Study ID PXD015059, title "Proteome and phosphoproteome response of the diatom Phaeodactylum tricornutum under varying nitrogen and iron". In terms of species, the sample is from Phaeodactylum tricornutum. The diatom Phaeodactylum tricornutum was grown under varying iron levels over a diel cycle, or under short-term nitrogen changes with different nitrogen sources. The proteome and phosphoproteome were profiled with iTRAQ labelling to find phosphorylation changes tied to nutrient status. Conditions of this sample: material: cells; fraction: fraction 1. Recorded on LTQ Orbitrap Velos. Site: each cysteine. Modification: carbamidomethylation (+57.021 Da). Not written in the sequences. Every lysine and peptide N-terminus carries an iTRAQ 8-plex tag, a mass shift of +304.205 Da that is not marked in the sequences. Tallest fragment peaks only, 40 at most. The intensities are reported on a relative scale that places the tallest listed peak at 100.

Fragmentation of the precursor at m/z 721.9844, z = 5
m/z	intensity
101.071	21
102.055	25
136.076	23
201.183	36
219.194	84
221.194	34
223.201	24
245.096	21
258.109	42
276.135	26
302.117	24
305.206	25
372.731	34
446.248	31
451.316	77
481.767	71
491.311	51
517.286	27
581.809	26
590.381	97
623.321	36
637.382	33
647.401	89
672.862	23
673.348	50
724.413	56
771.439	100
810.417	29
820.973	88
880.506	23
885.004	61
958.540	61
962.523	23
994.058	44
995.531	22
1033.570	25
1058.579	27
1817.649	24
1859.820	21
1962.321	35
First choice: SVVGPM(+15.99)AAETVQEAFQVNKDGVSGEK
ID confidence: 98%
Competing matches: none in contention
PTMs: oxidation on M6
Backbone bonds with an ion: 16 of 25
Assigned peaks:
451.316	y1
637.382	y3
724.413	y4
880.506	y6
995.531	y7
771.439	y9^2
820.973	y10^2
885.004	y11^2
958.540	y12^2
994.058	y13^2
1058.579	y14^2
491.311	b2
590.381	b3
647.401	b4
962.523	b7
1033.570	b8
245.096	int(PM(+15.99))
258.109	int(QE)
276.135	int(FQ)
302.117	int(GPM(+15.99))
101.071	imm(Q)
102.055	imm(E)